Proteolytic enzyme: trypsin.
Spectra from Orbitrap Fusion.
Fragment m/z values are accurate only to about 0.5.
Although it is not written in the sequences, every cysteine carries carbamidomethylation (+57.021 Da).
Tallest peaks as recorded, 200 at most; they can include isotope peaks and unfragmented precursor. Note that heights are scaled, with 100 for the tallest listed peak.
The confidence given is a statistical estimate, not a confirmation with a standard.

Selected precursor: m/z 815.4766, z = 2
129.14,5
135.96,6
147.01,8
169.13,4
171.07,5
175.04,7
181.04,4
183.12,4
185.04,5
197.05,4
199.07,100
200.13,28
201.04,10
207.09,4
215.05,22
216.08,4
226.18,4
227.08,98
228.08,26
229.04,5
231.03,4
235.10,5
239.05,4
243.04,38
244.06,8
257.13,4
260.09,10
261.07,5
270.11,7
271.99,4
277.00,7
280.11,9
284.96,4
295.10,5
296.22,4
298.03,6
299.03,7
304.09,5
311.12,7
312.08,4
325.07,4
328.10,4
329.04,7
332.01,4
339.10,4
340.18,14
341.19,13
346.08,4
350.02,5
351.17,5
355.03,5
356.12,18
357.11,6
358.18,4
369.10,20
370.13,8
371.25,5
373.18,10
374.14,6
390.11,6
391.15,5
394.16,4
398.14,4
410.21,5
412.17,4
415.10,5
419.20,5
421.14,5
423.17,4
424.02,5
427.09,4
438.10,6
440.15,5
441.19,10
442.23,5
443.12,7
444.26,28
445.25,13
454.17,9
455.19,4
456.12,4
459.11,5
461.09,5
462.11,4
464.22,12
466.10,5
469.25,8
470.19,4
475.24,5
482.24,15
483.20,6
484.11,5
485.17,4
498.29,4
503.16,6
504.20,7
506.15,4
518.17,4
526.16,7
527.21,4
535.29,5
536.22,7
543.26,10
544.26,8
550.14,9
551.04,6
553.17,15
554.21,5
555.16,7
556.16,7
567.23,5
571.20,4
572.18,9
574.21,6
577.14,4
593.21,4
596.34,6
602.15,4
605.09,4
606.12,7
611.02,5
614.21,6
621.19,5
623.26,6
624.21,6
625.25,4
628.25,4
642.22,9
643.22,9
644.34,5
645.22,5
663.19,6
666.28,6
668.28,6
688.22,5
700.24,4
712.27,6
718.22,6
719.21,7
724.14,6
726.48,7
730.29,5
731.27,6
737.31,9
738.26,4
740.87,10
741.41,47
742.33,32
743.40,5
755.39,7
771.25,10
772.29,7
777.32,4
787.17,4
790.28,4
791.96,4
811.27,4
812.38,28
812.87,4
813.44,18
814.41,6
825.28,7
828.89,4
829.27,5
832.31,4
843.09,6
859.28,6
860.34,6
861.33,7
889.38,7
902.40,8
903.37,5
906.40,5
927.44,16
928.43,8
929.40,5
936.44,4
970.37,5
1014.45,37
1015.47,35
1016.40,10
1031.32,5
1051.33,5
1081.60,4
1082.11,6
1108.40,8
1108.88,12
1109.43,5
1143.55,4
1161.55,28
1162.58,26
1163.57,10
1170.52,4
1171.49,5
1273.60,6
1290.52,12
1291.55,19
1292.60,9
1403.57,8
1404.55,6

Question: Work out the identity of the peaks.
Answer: 147.01 -> y1 +K, 260.09 -> y2 +L, 373.18 -> y3 +I, 444.26 -> y4 +A, 543.26 -> y5 +V, 741.41 -> y7 +PT, 812.38 -> y8 +A, 927.44 -> y9 +D, 464.22 -> y9^2+, 1014.45 -> y10 +S, 1161.55 -> y11 +F, 1290.52 -> y12 +E, 227.08 -> b2 +II, 340.18 -> b3 +I, 469.25 -> b4 +E, 889.38 -> b8, 243.04 -> y2-17, 356.12 -> y3-17, 1143.55 -> y11-18, 572.18 -> y11-18^2+, 1273.60 -> y12-17, 199.07 -> a2, 441.19 -> a4, 357.11 -> y3-17 13C, 928.43 -> y9 13C, 1162.58 -> y11 13C

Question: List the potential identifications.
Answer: IIIEFSDAPTVAILK, 99%

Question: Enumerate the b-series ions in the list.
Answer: b2, b3, b4 and b8.